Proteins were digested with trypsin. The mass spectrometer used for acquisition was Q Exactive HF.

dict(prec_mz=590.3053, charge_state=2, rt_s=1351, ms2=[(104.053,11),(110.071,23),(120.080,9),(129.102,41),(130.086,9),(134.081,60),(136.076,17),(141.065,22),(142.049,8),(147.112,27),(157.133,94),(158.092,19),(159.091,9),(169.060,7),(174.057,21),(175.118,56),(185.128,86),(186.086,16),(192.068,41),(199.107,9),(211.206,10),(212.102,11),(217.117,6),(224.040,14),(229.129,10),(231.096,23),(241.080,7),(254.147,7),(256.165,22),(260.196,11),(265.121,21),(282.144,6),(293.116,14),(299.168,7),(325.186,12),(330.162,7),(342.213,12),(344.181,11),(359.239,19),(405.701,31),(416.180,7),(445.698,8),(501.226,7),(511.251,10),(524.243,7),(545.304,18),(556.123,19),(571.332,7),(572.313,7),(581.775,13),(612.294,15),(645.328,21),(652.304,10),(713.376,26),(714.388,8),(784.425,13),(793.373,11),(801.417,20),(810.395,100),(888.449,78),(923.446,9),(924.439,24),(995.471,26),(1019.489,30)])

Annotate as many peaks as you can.
y7 810.395
a2 157.133
b2 185.128
y1-H2O 129.102
y7++ 405.701
y1 147.112
y9 995.471
y8 924.439
b3 256.165
immonium Y 136.076
y5 612.294
y7-NH3 793.373
y4 511.251
y1-NH3 130.086
internal LAN 299.168
internal PTTNS 501.226

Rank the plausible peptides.
ALANPTTNSYK
Est. probability: 99%